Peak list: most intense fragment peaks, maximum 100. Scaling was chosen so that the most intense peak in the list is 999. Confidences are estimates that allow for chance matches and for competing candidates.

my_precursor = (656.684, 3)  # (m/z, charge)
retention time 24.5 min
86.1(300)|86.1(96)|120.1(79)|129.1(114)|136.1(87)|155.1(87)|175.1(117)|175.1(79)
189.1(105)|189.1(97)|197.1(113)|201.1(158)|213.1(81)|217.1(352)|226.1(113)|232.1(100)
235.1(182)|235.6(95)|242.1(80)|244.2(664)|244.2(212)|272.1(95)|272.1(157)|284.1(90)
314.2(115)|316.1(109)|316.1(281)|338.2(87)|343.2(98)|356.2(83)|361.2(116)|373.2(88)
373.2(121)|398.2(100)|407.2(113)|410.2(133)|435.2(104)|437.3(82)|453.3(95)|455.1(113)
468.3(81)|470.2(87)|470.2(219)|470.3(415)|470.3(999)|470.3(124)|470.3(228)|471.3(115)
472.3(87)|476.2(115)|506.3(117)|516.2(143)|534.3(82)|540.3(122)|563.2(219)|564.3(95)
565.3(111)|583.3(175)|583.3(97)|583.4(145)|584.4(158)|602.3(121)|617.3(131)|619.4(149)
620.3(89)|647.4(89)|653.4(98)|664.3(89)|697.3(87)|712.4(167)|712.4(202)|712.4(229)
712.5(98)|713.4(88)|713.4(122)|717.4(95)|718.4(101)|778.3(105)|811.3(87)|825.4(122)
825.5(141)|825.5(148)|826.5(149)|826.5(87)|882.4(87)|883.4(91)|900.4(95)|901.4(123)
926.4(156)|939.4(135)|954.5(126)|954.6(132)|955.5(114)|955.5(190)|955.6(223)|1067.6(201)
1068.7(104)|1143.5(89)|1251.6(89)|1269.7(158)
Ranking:
1. SEVIGDGNQIEIEIPPTR at M+1, probability 90%
Modified residues: none | Formula: C84H139N23O31 | Calculated monoisotopic mass: 1966.0007 Da | Explained intensity: 28%
Ions assigned: {"86.1": "L/I immonium", "175.1": "y1", "189.1": "a2", "217.1": "b2", "316.1": "b3", "356.2": "y3-17", "373.2": "y3", "453.3": "y4-17", "468.3": "b5-18", "470.3": "y4", "534.3": "y9(2+)", "565.3": "y5-18", "583.3": "y5", "712.4": "y6", "825.5": "y7", "826.5": "y15(2+)", "882.4": "b9-18", "900.4": "b9", "954.6": "y8", "1067.6": "y9", "1068.7": "y9+i"}

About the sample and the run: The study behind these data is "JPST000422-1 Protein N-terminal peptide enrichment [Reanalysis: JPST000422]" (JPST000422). The sample: run type: fraction series; organism: Homo sapiens; strain: HEK293T; material: cells; extract: TrypN digest, SCX salt gradient fractionation; fraction: SCX fraction 16. Digestion enzyme: trypsin. Recorded on Orbitrap Fusion Lumos. MS2 resolution: low (0.5 m/z tolerance).